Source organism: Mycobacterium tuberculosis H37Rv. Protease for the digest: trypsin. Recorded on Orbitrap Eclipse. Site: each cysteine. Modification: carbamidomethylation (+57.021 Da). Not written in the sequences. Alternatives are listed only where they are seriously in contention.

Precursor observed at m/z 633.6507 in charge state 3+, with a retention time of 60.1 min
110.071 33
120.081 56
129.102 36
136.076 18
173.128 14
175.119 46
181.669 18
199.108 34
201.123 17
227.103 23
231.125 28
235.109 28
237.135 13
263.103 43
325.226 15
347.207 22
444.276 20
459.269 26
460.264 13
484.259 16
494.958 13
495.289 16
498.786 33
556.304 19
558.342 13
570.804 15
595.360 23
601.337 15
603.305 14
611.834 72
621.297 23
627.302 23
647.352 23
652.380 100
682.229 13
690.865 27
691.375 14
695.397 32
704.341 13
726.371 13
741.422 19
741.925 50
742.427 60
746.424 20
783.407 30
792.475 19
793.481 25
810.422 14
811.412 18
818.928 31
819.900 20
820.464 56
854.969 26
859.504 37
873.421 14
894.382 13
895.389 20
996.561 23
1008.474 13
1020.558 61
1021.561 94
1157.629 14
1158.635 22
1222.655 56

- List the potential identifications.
  FDAGGASAPEHSQTIAAIR
Assignment confidence: 99%

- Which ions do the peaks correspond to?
  - y1, 175.119
- y8, 859.504
- y9, 996.561
- y9 2+, 498.786
- y11, 1222.655
- y11 2+, 611.834
- y12 2+, 647.352
- y13 2+, 690.865
- y16 2+, 783.407
- y17 2+, 818.928
- b2, 263.103
- y17-NH3 2+, 810.422
- a2, 235.109
- imm(H), 110.071
- imm(F), 120.081
Probably mixed in: RPLIDGPAPEPVKHPIDHVGVQR (4+), giving y4 459.269, b5 595.360, b6 652.380, y6 695.397, b8 820.464, y9 1020.558